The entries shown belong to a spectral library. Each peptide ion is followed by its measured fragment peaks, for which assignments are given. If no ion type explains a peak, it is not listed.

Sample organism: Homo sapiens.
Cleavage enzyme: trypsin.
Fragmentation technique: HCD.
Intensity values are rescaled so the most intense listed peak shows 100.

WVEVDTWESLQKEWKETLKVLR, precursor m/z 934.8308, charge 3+
159.091 33 imm. W
175.118 8 y1
201.123 6 internal SL
258.159 97 a2
286.154 42 b2
415.196 30 b3
586.860 7 y9(2+)
729.500 8 y6
839.780 13 y20(3+)
858.538 15 y7
872.811 6 y21(3+)
879.513 21 y14(2+)
929.159 30 prec-NH3(3+)
944.035 19 y15(2+)
986.633 8 y8
1037.079 20 y16(2+)
1087.603 28 y17(2+)
1145.112 45 y18(2+)
1145.615 71 y18(2+) M+1
1172.718 8 y9
1194.651 40 y19(2+)
1250.165 17 y20-H2O(2+)
1259.176 100 y20(2+)
1301.761 12 y10
1308.712 18 y21(2+)
1429.854 8 y11
Posterior probability: 0.99